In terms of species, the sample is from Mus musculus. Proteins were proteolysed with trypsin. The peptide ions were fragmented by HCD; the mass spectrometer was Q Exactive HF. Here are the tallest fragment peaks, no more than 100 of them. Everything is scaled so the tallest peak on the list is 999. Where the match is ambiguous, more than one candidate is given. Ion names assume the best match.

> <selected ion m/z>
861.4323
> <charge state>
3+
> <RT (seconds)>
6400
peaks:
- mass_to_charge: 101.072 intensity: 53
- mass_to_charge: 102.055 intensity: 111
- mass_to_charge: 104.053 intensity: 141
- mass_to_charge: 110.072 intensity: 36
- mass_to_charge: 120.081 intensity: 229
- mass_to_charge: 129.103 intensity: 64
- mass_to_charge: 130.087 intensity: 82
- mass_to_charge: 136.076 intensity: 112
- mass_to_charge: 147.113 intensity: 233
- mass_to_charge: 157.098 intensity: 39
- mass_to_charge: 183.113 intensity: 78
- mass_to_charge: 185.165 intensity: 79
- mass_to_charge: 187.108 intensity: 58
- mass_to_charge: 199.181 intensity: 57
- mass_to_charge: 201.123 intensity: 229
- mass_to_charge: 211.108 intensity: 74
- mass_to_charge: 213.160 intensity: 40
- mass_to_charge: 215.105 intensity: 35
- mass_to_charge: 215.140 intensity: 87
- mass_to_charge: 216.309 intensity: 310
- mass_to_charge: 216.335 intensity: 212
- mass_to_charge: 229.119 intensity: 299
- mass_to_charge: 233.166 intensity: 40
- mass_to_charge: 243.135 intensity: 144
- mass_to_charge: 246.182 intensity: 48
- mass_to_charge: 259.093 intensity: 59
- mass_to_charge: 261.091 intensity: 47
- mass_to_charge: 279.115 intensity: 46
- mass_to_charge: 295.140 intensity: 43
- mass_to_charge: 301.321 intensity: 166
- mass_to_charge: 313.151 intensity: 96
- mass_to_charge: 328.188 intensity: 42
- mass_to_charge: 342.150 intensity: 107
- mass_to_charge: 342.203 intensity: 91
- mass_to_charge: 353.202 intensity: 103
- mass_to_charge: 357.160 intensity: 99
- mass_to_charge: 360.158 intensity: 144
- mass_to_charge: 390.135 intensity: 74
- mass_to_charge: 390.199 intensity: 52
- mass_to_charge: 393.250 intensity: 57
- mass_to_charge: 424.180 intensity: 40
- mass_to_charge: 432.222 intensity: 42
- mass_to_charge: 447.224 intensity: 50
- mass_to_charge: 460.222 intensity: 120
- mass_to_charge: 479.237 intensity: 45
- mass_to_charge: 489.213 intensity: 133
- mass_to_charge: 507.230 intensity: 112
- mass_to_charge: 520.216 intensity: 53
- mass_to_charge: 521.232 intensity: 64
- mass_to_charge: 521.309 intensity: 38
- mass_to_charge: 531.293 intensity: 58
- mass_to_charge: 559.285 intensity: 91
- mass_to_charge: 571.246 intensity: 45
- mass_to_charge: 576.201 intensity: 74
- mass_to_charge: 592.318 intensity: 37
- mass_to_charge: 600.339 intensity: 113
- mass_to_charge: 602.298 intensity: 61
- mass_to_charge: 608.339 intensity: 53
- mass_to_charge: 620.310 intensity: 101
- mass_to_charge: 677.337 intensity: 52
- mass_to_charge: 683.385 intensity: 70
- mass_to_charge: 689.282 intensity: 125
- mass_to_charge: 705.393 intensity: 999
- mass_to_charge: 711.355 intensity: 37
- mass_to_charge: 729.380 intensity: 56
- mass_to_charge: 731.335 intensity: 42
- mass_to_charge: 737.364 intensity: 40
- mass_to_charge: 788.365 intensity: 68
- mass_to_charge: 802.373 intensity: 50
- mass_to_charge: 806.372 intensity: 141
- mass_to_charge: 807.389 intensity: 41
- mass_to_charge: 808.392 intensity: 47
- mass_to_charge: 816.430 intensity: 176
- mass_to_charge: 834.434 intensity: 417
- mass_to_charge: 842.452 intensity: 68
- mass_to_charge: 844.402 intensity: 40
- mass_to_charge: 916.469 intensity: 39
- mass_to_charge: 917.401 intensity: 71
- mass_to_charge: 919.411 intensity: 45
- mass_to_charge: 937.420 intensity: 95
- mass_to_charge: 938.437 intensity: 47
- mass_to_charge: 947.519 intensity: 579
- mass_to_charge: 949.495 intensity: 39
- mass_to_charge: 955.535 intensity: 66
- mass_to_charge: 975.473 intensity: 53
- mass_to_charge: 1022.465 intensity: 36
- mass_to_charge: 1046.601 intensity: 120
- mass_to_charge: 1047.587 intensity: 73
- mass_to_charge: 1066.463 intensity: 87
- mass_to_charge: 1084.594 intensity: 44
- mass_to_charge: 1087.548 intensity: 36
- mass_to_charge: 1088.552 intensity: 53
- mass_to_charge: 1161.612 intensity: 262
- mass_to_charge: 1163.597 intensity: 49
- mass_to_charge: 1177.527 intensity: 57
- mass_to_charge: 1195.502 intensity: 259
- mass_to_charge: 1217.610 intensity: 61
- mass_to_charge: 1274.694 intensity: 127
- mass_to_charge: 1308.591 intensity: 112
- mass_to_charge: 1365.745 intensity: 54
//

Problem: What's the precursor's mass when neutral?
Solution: The expression (m/z − 1.00728) × 3 evaluates to 2581.275 Da.

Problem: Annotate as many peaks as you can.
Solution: y6 at 705.393 | y8 at 947.519 | y7 at 834.434 | b2 at 229.119 | y10 at 1161.612 | b10 at 1195.502 | y1 at 147.113 | imm F at 120.081 | a2 at 201.123 | y7-H2O at 816.430 | b3 at 360.158 | int(EI) at 243.135 | b7 at 806.372 | imm M at 104.053 | b4-H2O at 489.213 | y11 at 1274.694 | y9 at 1046.601 | int(PSQF) at 460.222 | b11 at 1308.591 | b4 at 507.230 | a1 at 102.055 | b3-H2O at 342.150 | y6^2+ at 353.202 | b5 at 620.310 | int(PSQ) at 313.151 | b8 at 937.420 | int(PSQFV) at 559.285 | int(ILD) at 342.203 | int(EI-CO) at 215.140 | b9 at 1066.463 | y1-NH3 at 130.087 | int(VI-CO) at 185.165 | b2-H2O at 211.108 | int(EME) at 390.135 | b7-H2O at 788.365 | y1-H2O at 129.103 | b5-H2O at 602.298 | int(EE) at 259.093 | int(DV-CO) at 187.108 | y3 at 393.250 | imm Q at 101.072 | y5 at 608.339 | b6 at 677.337 | int(FLGE) at 447.224 | y2 at 246.182 | int(EM) at 261.091 | int(MF) at 279.115 | b8-H2O at 919.411 | int(PSQ-H2O) at 295.140 | int(LDV) at 328.188 | int(VI) at 213.160 | y4 at 521.309 | a5 at 592.318 | int(DV) at 215.105

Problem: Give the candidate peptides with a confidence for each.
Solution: EVMFLGEMEEILDVIEPSQFVK
Confidence: 99%

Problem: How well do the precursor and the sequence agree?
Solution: Calc. m/z 861.4305, error +2.1 ppm.

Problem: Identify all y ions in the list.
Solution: y1, y2, y3, y4, y5, y6, y7, y8, y9, y10 and y11.

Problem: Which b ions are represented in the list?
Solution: b2, b3, b4, b5, b6, b7, b8, b9, b10 and b11.